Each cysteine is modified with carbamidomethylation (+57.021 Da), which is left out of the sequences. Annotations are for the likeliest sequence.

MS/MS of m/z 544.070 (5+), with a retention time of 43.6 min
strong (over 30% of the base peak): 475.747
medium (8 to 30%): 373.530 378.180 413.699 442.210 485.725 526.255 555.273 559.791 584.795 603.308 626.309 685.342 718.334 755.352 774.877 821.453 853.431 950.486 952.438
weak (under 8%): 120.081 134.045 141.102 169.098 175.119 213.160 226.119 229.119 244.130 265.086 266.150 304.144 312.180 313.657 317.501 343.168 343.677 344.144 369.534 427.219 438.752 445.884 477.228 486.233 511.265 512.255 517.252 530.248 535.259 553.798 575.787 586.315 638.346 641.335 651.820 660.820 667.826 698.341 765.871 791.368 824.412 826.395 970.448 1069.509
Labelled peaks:
| m/z | ion |
|---|---|
| 175.119 | y1 +R |
| 312.180 | y2 +H |
| 685.342 | y5 +PFE |
| 229.119 | y5+++ |
| 853.431 | y7 +PA |
| 427.219 | y7++ |
| 950.486 | y8 +P |
| 475.747 | y8++ |
| 317.501 | y8+++ |
| 511.265 | y9++ +A |
| 559.791 | y10++ +P |
| 373.530 | y10+++ |
| 603.308 | y11++ +S |
| 660.820 | y12++ +D |
| 718.334 | y13++ +D |
| 774.877 | y14++ +L |
| 824.412 | y15++ +V |
| 304.144 | b2 +RM(+15.99) |
| 555.273 | b5 +PPG |
| 626.309 | b6 +A |
| 313.657 | b6++ |
| 755.352 | b7 +E |
| 378.180 | b7++ |
| 826.395 | b8 +A |
| 413.699 | b8++ |
| 442.210 | b9++ +G |
| 970.448 | b10 +S |
| 485.725 | b10++ |
| 1069.509 | b11 +V |
| 535.259 | b11++ |
| 584.795 | b12++ +V |
| 641.335 | b13++ +L |
| 651.820 | y12-H2O++ |
| 765.871 | y14-H2O++ |
| 952.438 | b10-H2O |
| 526.255 | b11-H2O++ |
| 575.787 | b12-H2O++ |
| 791.368 | b16-NH3++ |
| 141.102 | int(PA-CO) |
| 169.098 | int(PA) |
| 213.160 | int(VL) |
| 226.119 | int(PGA) |
| 244.130 | int(GSV) |
| 266.150 | int(PAP) |
| 344.144 | int(LDD) |
| 120.081 | immonium F |
Suggested sequence: RM(+15.99)PPGAEAGSVVLDDSPAPPAPFEHR (prob. 99%)
Bonds covered: 19 of 25; Protein: Myosin light chain kinase 3 (MYLK3, Q32MK0); Neutral mass: 2715.314 Da

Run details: Sample: Homo sapiens. Digest: trypsin. Fragmentation = HCD.